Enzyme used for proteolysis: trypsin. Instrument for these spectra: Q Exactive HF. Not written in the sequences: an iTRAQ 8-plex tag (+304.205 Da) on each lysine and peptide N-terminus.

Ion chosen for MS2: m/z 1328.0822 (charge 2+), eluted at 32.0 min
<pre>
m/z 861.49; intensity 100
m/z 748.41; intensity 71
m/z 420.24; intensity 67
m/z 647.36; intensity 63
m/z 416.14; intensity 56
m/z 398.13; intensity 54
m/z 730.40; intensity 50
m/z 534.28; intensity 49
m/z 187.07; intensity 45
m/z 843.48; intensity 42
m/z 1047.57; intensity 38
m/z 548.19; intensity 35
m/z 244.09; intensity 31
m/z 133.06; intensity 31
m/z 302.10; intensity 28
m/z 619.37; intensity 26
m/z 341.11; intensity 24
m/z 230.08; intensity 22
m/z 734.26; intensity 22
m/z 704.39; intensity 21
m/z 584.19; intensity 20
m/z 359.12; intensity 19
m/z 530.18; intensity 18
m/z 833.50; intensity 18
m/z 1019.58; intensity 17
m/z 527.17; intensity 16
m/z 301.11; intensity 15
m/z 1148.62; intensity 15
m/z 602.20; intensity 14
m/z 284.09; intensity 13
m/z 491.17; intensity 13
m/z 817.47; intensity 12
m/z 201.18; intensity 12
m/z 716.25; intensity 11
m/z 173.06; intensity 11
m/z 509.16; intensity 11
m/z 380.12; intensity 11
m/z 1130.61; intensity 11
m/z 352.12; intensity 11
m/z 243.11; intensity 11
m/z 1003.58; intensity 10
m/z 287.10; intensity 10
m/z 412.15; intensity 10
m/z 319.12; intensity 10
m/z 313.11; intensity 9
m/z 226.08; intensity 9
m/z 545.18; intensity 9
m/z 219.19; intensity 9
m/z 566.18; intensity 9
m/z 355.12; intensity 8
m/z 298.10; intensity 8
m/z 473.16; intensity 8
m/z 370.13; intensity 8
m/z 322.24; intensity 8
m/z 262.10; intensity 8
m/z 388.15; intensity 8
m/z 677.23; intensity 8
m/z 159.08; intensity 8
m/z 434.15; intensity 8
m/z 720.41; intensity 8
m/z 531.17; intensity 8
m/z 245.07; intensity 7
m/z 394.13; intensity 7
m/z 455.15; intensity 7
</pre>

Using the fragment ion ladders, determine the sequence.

Precursor m/z = 1328.0822, charge = 2+, neutral mass = 2654.150 Da.

From the C-terminus, the y series, with water plus one proton (19.018) as its origin:
y1 133.06: +114.04 = N
y2 262.10: +129.04 = E
y3 319.12: +57.02 = G
y4 434.15: +115.03 = D
y5 491.17: +57.02 = G
y6 548.19: +57.02 = G
y7 677.23: +129.04 = E
y8 734.26: +57.03 = G
From: last y ion; to: whole peptide (MH+); difference: 1920.90 = a gap, left open

b series, read from the N-terminus, beginning at a proton (1.007):
b1 420.24: +419.23 = D with the terminal +304.21
b2 534.28: +114.04 = N
b3 647.36: +113.08 = L/I
b4 748.41: +101.05 = T
b5 861.49: +113.08 = L/I
b6 1047.57: +186.08 = W
b7 1148.62: +101.05 = T

Joining the ladders at b 1148.62 and y 734.26: 773.28 = a gap, left open

So far the sequence reads DNLTLWT<gap 773.28>GEGGDGEN, with masses in place of the unread parts. Any L could be I.

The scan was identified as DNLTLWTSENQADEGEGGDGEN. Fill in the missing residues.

The gap of 773.28 is SENQADE, calculated 773.283.
Its calculated mass is 2654.152 Da, and the precursor gives 2654.150.

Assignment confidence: 99%
Marked peaks:
861.49 b5
748.41 b4
420.24 b1
647.36 b3
416.14 y4-H2O
730.40 b4-H2O
534.28 b2
187.07 AD internal
843.48 b5-H2O
1047.57 b6
548.19 y6
244.09 y2-H2O
133.06 y1
302.10 y3-NH3
619.37 a3
230.08 GGD internal
734.26 y8
359.12 EGGD internal
530.18 y6-H2O
833.50 a5
1019.58 a6
301.11 y3-H2O
1148.62 b7
491.17 y5
716.25 y8-H2O
173.06 GD internal
1130.61 b7-H2O
243.11 NQ internal
287.10 GGDG internal
319.12 y3
473.16 y5-H2O
262.10 y2
677.23 y7
159.08 AD-CO internal
434.15 y4
720.41 a4
531.17 y6-NH3
245.07 y2-NH3